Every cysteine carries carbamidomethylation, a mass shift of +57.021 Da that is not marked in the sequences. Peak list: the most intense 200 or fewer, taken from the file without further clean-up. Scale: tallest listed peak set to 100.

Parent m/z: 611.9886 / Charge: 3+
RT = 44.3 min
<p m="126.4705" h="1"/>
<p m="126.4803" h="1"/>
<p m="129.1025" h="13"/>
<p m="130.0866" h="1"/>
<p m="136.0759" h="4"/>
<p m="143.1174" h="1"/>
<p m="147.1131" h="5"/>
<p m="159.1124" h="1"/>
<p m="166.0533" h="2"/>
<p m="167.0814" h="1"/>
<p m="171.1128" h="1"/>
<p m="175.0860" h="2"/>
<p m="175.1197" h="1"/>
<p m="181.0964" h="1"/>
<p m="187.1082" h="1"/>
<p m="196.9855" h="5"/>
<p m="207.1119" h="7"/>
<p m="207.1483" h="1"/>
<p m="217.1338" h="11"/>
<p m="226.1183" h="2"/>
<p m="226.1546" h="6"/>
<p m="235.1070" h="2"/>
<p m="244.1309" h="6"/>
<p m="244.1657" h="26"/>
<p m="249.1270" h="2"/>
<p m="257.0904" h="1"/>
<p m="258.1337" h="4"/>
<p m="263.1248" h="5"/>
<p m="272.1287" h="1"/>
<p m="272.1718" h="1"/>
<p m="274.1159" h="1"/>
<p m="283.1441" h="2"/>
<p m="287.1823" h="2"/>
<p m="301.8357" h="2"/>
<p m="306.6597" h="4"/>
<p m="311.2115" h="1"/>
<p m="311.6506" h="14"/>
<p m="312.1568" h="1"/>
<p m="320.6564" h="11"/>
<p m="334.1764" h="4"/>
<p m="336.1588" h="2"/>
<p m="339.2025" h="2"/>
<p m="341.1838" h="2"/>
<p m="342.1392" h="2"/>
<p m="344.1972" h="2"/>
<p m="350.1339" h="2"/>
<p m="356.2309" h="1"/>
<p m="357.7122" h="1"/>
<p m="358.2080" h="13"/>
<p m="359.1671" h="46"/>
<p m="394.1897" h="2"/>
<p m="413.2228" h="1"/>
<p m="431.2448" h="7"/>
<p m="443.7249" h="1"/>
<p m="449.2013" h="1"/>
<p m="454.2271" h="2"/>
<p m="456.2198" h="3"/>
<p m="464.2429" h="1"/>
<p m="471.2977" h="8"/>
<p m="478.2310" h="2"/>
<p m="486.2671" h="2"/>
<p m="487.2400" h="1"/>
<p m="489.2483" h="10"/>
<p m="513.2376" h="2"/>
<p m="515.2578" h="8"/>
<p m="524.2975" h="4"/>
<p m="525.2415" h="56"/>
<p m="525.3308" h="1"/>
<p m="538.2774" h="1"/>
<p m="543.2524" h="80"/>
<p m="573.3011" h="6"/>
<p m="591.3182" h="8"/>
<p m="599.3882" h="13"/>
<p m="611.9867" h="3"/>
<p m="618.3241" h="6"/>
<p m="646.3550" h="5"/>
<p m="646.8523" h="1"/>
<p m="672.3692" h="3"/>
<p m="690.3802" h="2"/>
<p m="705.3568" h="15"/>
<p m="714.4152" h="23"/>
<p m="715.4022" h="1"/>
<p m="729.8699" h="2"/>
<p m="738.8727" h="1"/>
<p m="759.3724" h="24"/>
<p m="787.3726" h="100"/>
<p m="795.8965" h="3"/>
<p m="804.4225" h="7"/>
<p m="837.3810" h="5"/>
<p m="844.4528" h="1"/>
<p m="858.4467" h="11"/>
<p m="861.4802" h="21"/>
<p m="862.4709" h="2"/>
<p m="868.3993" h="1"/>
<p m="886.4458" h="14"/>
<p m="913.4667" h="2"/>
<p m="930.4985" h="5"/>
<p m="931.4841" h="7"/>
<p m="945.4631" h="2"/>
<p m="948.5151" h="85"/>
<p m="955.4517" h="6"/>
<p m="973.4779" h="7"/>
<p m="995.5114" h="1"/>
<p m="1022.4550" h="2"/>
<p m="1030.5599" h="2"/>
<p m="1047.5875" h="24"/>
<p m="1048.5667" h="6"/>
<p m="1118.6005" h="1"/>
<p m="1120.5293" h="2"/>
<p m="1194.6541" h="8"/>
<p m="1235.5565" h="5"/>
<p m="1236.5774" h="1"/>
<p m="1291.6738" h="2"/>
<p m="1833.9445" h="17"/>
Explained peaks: 147.1131 y1+; 244.1657 y2+; 358.2080 y3+; 471.2977 y4+; 599.3882 y5+; 714.4152 y6+; 357.7122 y6++; 861.4802 y7+; 431.2448 y7++; 948.5151 y8+; 1047.5875 y9+; 524.2975 y9++; 1194.6541 y10+; 646.3550 y11++; 359.1671 b3+; 456.2198 b4+; 543.2524 b5+; 272.1287 b5++; 320.6564 b6++; 787.3726 b7+; 394.1897 b7++; 886.4458 b8+; 443.7249 b8++; 973.4779 b9+; 487.2400 b9++; 1235.5565 b11+; 738.8727 b13++; 795.8965 b14++; 129.1025 y1-H2O+; 130.0866 y1-NH3+; 226.1546 y2-H2O+; 341.1838 y3-NH3+; 844.4528 y7-NH3+; 930.4985 y8-H2O+; 931.4841 y8-NH3+; 1030.5599 y9-NH3+; 342.1392 b3-NH3+; 525.2415 b5-H2O+; 263.1248 b5-H2O++; 311.6506 b6-H2O++; 478.2310 b9-H2O++; 729.8699 b13-H2O++; 515.2578 a5+; 858.4467 a8+; 611.9867 p+++; 1833.9445 p+; 159.1124 internal VS-CO; 187.1082 internal VS; 207.1119 internal SF-CO; 235.1070 internal SF; 244.1309 internal DK; 334.1764 internal FVS; 344.1972 internal PFV; 350.1339 internal SFD; 356.2309 internal KLN; 449.2013 internal VSFD; 646.8523 y11++ isotope
Possible peptides:
* RSDPSPFVSFDKLNPK 99%
Modified residues: none
Matched intensity: 79%
Bond coverage: 13 of 15
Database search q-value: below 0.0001
Protein's organism: Sordaria macrospora
Neutral mass: 1832.944 Da

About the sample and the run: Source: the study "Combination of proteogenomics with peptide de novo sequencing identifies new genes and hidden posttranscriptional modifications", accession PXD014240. This one is from Sordaria macrospora. Recorded for this sample: strain: R19027 (wild type); genotype: wild type; genome: PRJNA391581; material: mycelium; time: 7 days; medium: BMM liquid medium; method: trypsin digestion, pH 8. The enzyme used for digestion was trypsin.